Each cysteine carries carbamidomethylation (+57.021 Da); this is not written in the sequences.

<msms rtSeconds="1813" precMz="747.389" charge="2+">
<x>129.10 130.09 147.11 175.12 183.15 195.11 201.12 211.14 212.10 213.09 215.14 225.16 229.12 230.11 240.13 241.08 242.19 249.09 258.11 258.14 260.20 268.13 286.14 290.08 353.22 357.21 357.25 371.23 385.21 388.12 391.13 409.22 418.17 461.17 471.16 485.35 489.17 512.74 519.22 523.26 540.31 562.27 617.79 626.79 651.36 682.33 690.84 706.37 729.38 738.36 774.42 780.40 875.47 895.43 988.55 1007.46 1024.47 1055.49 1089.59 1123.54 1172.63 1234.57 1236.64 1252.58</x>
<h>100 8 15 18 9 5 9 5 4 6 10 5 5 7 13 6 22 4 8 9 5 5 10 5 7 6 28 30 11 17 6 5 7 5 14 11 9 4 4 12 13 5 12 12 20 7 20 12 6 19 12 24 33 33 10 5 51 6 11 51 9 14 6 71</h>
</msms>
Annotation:
1252.58 y10
1024.47 y8
1123.54 y9
895.43 y7
371.23 b3
780.40 y6
242.19 b2
690.84 y11^2
651.36 y5
175.12 y1
1234.57 y10-18
626.79 y10^2
523.26 y4
617.79 y10-18^2
258.14 internal-KQ(+0.98)
201.12 internal-Q(+0.98)V-28
682.33 y11-17^2
353.22 b3-18
357.21 internal-KQ(+0.98)V
229.12 internal-Q(+0.98)V
562.27 y9^2
409.22 y3
225.16 b2-17
512.74 y8^2
Best hit: LKQ(+0.98)VEDEKNSFR (confidence 0.99)
Calculated monoisotopic mass: 1492.7522 Da
Protein: Myosin-9 (MYH9, P35579)
Position in protein: 1331-1342
Measured neutral mass: 1492.763 Da

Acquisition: Organism(s): Homo sapiens. Conditions of this sample: clinical group: histologically normal; time: adult; material: platelets; extract: SDS-PAGE gel protein fractionation; method: gel fractionation, LTQ Orbitrap Elite; fraction: 01. The digestion used trypsin. Fragmentation: HCD.